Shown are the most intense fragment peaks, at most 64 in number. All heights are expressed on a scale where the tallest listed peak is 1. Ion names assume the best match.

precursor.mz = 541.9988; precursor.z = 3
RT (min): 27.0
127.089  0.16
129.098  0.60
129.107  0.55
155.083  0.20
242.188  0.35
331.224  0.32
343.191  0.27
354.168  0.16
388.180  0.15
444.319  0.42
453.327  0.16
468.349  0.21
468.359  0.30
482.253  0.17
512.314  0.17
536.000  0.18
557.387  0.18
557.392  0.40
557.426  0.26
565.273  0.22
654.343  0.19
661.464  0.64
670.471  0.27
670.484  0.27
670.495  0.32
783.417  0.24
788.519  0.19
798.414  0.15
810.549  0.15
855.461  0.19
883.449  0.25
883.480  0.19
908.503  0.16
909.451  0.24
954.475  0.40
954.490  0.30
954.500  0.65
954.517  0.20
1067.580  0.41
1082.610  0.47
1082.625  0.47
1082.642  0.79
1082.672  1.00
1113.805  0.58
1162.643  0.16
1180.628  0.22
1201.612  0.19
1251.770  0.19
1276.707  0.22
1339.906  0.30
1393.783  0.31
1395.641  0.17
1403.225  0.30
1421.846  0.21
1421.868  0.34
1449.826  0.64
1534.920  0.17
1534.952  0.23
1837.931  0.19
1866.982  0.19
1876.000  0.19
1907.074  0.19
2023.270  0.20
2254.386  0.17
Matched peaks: y4 (444.319), y5 (557.392), y6 (670.484), b2 (155.083), b11 (883.449), b12 (954.500), b13 (1067.580), b16 (1421.846), b17 (1534.920), b14-H2O (1162.643), b15-NH3 (1276.707), a2 (127.089), a11 (855.461), precursor-H2O 3+ (536.000)
Candidate sequences:
1. GPGAAKSGVGTALLLKLA [probable, 90%]
Elemental formula: C73H130N20O21
Monoisotopic mass: 1622.9719 Da
Cleavages seen: 7 of 17
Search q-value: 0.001
Protein: Transferrin receptor protein 1 (TFRC, P02786)
Protein positions: 413-430
Organism: Homo sapiens
Precursor neutral mass: 1622.975 Da
Order taken from the database: G1-P2, G3-T11, L15-K16

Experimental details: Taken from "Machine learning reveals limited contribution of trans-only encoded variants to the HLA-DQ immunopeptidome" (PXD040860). Source species: Homo sapiens. Sample conditions: run type: fraction series; strain: IHW09052; material: HLA-homozygous B lymphoblastoid cells; medium: RPMI with 15% fetal bovine serum and sodium pyruvate; extract: HLA-DQ-bound peptides (SPVL3 antibody affinity eluate); fraction: RP-HPLC fraction 24. No digest: the peptides were measured without adding a protease. Note that the instrument was TripleTOF 5600.